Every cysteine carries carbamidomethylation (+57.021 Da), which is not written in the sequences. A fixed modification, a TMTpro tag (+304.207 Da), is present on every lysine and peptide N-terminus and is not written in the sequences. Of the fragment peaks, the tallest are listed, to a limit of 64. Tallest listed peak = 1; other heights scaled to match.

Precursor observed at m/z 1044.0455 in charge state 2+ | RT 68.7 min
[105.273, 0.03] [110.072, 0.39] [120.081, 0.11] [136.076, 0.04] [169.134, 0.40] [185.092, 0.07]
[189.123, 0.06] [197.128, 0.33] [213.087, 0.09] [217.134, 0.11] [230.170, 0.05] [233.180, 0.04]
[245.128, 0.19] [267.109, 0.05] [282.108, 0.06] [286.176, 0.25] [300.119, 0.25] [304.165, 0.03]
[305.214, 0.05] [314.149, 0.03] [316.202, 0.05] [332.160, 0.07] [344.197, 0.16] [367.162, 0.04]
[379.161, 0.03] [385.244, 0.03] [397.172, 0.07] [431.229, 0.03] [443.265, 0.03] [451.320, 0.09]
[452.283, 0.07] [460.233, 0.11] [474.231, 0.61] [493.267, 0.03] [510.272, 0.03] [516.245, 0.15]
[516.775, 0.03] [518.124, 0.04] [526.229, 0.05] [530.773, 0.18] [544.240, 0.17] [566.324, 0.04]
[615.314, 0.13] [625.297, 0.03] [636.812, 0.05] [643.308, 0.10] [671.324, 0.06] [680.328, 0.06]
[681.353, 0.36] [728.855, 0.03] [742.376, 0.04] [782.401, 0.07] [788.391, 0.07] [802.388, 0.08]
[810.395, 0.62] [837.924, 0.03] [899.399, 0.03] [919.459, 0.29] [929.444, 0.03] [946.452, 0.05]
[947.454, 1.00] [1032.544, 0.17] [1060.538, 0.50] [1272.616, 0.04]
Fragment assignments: y2 +VA at 189.12 | y3 +P at 286.18 | y4 +V at 385.24 | b1 +F at 452.28 | b2 +N at 566.32 | b3 +D at 681.35 | b4 +E at 810.40 | b5 +H at 947.45 | b6 +I at 1060.54 | b8 +PD at 1272.62 | b8 2+ at 636.81 | b9 2+ +S at 680.33 | b10 2+ +P at 728.86 | b11 2+ +F at 802.39 | b5-H2O at 929.44 | b9-H2O 2+ at 671.32 | a4 at 782.40 | a5 at 919.46 | a6 at 1032.54 | int. VP-CO at 169.13 | int. SP at 185.09 | int. VP at 197.13 | int. PD at 213.09 | int. PF-CO at 217.13 | int. PF at 245.13 | int. EH at 267.11 | int. PDS-H2O at 282.11 | int. PDS at 300.12 | int. SPF-H2O at 314.15 | int. SPF at 332.16 | int. PFV at 344.20 | int. PDSP at 397.17 | int. SPFV at 431.23 | int. PFVV at 443.27 | int. PDSPF at 544.24 | int. PDSPFV at 643.31 | imm(H) at 110.07 | imm(F) at 120.08 | intact tag at 305.21
Putative IDs:
* FNDEHIPDSPFVVPVA (high)
Precursor error: +3.3 ppm
Share of listed intensity explained: 77%
Protein match: Filamin-C (FLNC, Q14315)
Taxon: Homo sapiens
Cleavage: one end was not made by the enzyme
Order taken from the database: P7-D8, V15-A16

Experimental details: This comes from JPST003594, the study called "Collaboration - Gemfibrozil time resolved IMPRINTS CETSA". The specimen is from Homo sapiens. Sample conditions: strain: PC3; fraction: 7. enzyme=trypsin. Fragmentation: HCD; instrument: Q Exactive.